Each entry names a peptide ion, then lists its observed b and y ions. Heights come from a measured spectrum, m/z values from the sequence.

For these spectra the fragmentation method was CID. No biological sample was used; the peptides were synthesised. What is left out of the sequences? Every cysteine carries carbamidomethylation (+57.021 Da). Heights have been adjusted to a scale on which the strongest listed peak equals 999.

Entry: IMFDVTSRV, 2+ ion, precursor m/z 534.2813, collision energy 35
245.132 307 b2
274.187 34 y2
281.171 2 y5^2
361.219 107 y3
392.200 66 b3
412.219 72 y7^2
462.267 400 y4
475.742 765 b8^2
477.739 62 y8^2
507.227 80 b4
561.336 133 y5
606.296 147 b5
676.362 226 y6
707.343 44 b6
794.375 11 b7
823.431 999 y7
950.476 58 b8
954.471 50 y8

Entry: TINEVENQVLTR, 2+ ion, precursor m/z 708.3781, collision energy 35
215.139 43 b2
276.167 271 y2
329.182 50 b3
389.251 419 y3
430.235 15 y7^2
458.225 163 b4
479.769 19 y8^2
488.319 318 y4
544.291 8 y9^2
557.293 154 b5
601.312 673 y10^2
616.378 131 y5
657.854 7 y11^2
686.336 129 b6
730.421 381 y6
800.378 33 b7
859.463 999 y7
928.437 85 b8
958.532 486 y8
1027.505 184 b9
1087.574 129 y9
1140.589 124 b10
1201.617 284 y10
1241.637 52 b11
1314.701 1 y11

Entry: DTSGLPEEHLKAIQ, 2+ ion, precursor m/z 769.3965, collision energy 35
217.082 5 b2
260.160 37 y2
304.114 4 b3
331.198 23 y3
361.135 54 b4
419.743 2 y7^2
459.293 87 y4
474.219 214 b5
484.264 5 y8^2
532.790 213 y9^2
540.254 4 b10^2
571.272 11 b6
572.377 50 y5
589.332 39 y10^2
604.301 73 b11^2
617.843 59 y11^2
639.820 453 b12^2
661.359 72 y12^2
696.362 999 b13^2
700.315 19 b7
709.436 86 y6
711.883 184 y13^2
829.357 20 b8
838.478 52 y7
966.416 59 b9
967.521 44 y8
1064.573 787 y9
1079.500 109 b10
1177.658 12 y10
1207.595 101 b11
1234.679 12 y11
1278.632 73 b12
1321.711 7 y12
1391.717 154 b13
1422.759 1 y13

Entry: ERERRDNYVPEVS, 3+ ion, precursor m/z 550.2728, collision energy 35
205.118 32 y2
208.100 1 b3^2
286.151 11 b2
334.161 5 y3
364.202 20 b5^2
415.194 12 b3
421.715 59 b6^2
431.214 125 y4
530.282 24 y5
539.762 9 y9^2
560.268 24 b8^2
571.295 11 b4
609.802 392 b9^2
617.812 15 y10^2
658.329 44 b10^2
682.334 5 y11^2
693.345 8 y6
722.850 999 b11^2
727.396 4 b5
760.384 9 y12^2
772.384 219 b12^2
807.388 8 y7
842.423 7 b6
922.415 1 y8
1078.516 1 y9